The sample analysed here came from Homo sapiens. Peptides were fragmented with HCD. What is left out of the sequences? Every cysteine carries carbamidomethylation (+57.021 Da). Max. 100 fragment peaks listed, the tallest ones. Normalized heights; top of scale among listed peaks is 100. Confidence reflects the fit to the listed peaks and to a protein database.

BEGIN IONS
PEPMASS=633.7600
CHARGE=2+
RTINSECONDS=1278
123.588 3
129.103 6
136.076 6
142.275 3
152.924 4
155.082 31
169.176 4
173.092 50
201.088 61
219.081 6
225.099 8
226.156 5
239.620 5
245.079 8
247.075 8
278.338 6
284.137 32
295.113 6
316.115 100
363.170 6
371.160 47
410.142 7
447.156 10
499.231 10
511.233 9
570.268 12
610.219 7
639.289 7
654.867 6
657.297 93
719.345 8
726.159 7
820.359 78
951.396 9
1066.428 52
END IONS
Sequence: AEDMYSAQSHQ (high, 99%)
Modified residues: none; Formula: C51H75N15O21S; Calculated mass: 1265.4983 Da; Matched intensity: 79%; Source protein: G-protein coupled receptor family C group 5 member C (GPRC5C, Q9NQ84); Residues: 410-420; Taxon: Homo sapiens; Measured neutral mass: 1265.505 Da; Residues whose order the peaks leave open: A1-E2, Q8-S9, H10-Q11
Fragment annotation:
  136.076 immonium Y
  173.092 a2+
  201.088 b2+
  219.081 internal-DM-CO
  225.099 internal-SH
  245.079 internal-ED
  247.075 internal-DM
  284.137 y2+
  295.113 internal-MY
  316.115 b3+
  410.142 internal-DMY
  447.156 b4+
  499.231 y4+
  570.268 y5+
  610.219 b5+
  639.289 y6-H2O+
  657.297 y6+
  820.359 y7+
  951.396 y8+
  1066.428 y9+